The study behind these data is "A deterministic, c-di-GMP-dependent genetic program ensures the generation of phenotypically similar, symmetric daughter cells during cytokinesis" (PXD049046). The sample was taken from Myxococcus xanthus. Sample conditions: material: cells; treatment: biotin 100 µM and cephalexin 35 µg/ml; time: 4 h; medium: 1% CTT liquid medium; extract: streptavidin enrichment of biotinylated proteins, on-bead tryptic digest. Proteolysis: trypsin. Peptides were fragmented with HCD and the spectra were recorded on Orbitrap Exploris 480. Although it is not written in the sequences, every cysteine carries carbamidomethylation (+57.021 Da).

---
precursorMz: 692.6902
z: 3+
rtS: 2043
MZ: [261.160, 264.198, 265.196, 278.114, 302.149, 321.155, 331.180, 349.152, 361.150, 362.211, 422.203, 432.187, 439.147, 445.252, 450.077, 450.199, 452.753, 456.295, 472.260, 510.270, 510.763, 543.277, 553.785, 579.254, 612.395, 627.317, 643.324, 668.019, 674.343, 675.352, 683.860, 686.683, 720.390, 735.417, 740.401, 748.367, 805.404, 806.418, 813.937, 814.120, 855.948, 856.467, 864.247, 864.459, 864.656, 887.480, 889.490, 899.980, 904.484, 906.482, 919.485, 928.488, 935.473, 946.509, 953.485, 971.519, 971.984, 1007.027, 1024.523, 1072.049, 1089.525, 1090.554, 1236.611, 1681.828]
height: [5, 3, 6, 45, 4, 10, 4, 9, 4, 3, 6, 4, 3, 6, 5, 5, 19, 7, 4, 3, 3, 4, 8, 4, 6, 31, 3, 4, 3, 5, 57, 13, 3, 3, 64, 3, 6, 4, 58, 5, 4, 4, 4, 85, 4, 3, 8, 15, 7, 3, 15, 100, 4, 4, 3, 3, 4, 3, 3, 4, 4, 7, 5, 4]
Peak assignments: 456.30 y4, 612.40 y5 +R, 452.75 y7^2+ +YE, 510.27 y8^2+ +D, 553.79 y9^2+ +S, 627.32 y10^2+ +F, 683.86 y11^2+ +I, 740.40 y12^2+ +L, 813.94 y13^2+ +F, 864.46 y14^2+ +T, 899.98 y15^2+ +A, 928.49 y16^2+ +G, 278.11 b3 +GYG, 349.15 b4 +A, 450.20 b5 +T, 887.48 y7-NH3, 1089.53 y9-NH3, 1236.61 y10-NH3, 675.35 y11-NH3^2+, 855.95 y14-NH3^2+, 919.49 y16-H2O^2+, 432.19 b5-H2O, 579.25 b6-H2O, 321.16 a4, 422.20 a5, 686.68 prec-H2O^3+, 261.16 internal FL, 362.21 internal TFL
Suggested sequence: GYGATFLIFSDYERPAIR (prob. 99%)
Modifications: none; Elemental formula: C97H142N24O27; Calculated mass: 2075.0476 Da; Precursor error: +0.6 ppm; Cleavages seen: 12 of 17